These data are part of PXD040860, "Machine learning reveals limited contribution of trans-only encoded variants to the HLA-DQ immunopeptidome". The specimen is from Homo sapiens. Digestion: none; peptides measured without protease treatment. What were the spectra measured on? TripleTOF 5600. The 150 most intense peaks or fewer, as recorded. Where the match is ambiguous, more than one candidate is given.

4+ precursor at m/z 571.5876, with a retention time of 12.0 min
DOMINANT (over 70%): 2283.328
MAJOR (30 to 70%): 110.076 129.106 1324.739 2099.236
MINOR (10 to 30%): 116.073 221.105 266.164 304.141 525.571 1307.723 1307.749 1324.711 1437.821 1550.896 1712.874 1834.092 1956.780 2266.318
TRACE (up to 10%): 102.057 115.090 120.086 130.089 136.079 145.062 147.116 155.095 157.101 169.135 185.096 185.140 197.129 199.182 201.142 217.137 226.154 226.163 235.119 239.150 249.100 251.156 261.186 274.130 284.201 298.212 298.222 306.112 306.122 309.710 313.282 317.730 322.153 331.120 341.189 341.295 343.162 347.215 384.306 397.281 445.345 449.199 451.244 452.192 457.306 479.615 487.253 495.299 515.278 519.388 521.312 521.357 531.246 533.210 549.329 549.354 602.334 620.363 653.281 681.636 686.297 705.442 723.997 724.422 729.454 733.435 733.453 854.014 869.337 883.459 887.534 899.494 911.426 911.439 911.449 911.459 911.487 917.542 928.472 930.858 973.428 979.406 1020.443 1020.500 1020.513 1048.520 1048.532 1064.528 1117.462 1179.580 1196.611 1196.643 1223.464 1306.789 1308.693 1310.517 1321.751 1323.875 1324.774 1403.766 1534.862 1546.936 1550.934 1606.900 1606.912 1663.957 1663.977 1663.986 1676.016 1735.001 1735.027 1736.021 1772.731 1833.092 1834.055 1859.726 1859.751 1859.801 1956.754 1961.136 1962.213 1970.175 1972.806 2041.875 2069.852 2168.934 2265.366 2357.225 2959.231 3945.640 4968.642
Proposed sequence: SPHKVAIIIPFRNRQEHLK (confident)
PTMs: none | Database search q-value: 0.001 | Protein: Beta-1,4-galactosyltransferase 1 (B4GALT1, P15291) | Organism: Homo sapiens | Measured neutral mass: 2282.321 Da | Order not fixed by the main ion series: S1-P2, P10-L18
Peak labels:
y1 147.116
y10 1324.711
y11 1437.821
y12 1550.896
y13 1663.977
y14 1735.001
y15 1834.092
y15 2+ 917.542
y16 1962.213
y17 2099.236
y17 4+ 525.571
b2 185.096
b3 322.153
b5 549.329
b6 620.363
b7 733.435
y1-H2O 129.106
y1-NH3 130.089
y10-NH3 1307.723
b3-H2O 304.141
b5-H2O 2+ 266.164
b6-H2O 602.334
a2 157.101
a7 705.442
parent 2283.328
internal-VAI 284.201
internal-AII 298.212
internal-VAII 397.281
internal-PFRN 515.278
immonium E 102.057
y14 iso1 1736.021